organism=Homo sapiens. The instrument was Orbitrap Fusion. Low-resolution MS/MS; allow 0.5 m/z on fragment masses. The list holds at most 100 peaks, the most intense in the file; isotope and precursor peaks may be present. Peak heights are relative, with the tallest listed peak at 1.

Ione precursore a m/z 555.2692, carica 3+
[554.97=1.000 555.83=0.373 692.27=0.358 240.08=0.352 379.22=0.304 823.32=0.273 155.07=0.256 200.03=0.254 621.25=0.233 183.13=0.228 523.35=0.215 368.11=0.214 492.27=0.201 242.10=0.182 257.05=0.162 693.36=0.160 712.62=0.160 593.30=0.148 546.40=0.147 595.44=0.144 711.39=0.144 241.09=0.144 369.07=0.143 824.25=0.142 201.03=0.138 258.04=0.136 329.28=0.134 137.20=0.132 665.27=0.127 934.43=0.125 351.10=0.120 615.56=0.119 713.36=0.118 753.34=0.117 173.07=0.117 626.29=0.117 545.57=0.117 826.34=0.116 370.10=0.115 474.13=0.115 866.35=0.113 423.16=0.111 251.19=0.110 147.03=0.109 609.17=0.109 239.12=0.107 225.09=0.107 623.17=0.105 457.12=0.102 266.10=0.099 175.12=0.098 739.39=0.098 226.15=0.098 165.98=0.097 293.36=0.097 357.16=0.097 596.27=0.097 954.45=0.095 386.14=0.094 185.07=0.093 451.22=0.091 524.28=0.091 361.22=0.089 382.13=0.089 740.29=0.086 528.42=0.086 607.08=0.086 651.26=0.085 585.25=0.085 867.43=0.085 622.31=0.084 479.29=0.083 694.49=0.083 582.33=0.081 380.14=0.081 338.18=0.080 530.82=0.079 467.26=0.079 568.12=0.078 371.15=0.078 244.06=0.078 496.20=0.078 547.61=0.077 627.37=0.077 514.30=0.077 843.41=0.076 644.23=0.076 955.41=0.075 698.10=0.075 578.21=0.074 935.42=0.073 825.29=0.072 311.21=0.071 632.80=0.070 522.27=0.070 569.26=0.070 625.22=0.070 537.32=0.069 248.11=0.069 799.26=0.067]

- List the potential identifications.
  {"AQEQQQQMAELHSK[Label:13C(6)15N(2)]": 0.99}

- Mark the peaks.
  y1 155.07, y2 242.10, y3 379.22, y4 492.27, y5 621.25, y6 692.27, y7 823.32, b2 200.03, b4 457.12, b5 585.25, b9^2 522.27, y2-NH3 225.09, y3 13C 380.14, y5 13C 622.31, y6 13C 693.36, y7 13C 824.25

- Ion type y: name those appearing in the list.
  y1, y2, y3, y4, y5, y6 and y7.

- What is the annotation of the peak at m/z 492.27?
  Ion y4 is the peak at m/z 492.27: the last 4 residues (LHSK), charge 1+.

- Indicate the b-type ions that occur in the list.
  b2, b4, b5 and b9.